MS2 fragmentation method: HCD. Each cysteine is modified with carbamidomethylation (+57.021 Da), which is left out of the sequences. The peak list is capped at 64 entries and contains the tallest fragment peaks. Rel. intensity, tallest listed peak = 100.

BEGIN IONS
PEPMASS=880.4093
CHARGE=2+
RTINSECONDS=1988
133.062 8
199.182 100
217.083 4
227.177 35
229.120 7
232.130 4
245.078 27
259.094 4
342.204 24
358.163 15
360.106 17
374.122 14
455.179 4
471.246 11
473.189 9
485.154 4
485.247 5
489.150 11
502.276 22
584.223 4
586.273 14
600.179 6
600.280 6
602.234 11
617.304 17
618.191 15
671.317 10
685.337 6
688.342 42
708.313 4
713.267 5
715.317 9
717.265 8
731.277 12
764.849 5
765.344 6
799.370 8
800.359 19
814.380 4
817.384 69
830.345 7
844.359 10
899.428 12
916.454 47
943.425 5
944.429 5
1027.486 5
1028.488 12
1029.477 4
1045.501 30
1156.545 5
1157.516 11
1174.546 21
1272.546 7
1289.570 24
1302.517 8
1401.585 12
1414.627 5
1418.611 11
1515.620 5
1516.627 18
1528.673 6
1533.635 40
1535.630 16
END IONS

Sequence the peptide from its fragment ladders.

The precursor at m/z 880.4093 with charge 2+ has a neutral mass of 1758.804 Da.

y series read C-terminus first; origin at water plus a proton (19.018):
y1 133.062: +114.044 = N
y2 232.130: +99.068 = V
y4 502.276: +270.146 = a gap that may be N + R (this step gives no order)
y5 617.304: +115.028 = D
y6 688.342: +71.038 = A
y7 817.384: +129.042 = E
y8 916.454: +99.070 = V
y9 1045.501: +129.047 = E
y10 1174.546: +129.045 = E
y11 1289.570: +115.024 = D
y12 1418.611: +129.041 = E
y13 1533.635: +115.024 = D
Intact peptide (MH+) less the final y ion: 226.18 = a gap consistent with L/I + L/I

The b-ion series, read from the N-terminus, with a start of 1.007 (one proton):
b2 227.177: +226.170 = a gap consistent with L/I + L/I
b3 342.204: +115.027 = D
b4 471.246: +129.042 = E
b5 586.273: +115.027 = D
b6 715.317: +129.044 = E
b7 844.359: +129.042 = E
b8 943.425: +99.066 = V
b? 1414.627: +471.202 = a gap that this step does not resolve
b? 1528.673: +114.046 = N
MH+ less water exceeds the last b ion by 213.13, corresponding to a gap that may be G + R, or N + V (this step gives no order)

The complement of y 502.276 lies 156.08 from b 1414.627: R

Partial sequence: [226.170]DEDEEVEADRNVN.

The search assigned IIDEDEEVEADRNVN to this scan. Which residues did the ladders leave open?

Gap 226.170 -> II (226.168)
Peptide mass: 1758.791 Da (calculated).

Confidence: 0.99
Marked peaks:
mz,ion
133.062,y1
199.182,a2
217.083,internal DE-CO
227.177,b2
229.120,internal ID
232.130,y2
245.078,internal DE
259.094,internal EE
342.204,b3
358.163,internal IDE
360.106,internal DED
374.122,internal EDE
471.246,b4
473.189,internal IDED
485.247,y4-NH3
489.150,internal DEDE
502.276,y4
586.273,b5
600.280,y5-NH3
617.304,y5
671.317,y6-NH3
688.342,y6
715.317,b6
764.849,b13++
799.370,y7-H2O
800.359,y7-NH3
814.380,b14++
817.384,y7
844.359,b7
899.428,y8-NH3
916.454,y8
943.425,b8
944.429,b8 isotope
1027.486,y9-H2O
1045.501,y9
1157.516,y10-NH3
1174.546,y10
1272.546,y11-NH3
1289.570,y11
1401.585,y12-NH3
1414.627,b12
1418.611,y12
1515.620,y13-H2O
1516.627,y13-NH3
1528.673,b13
1533.635,y13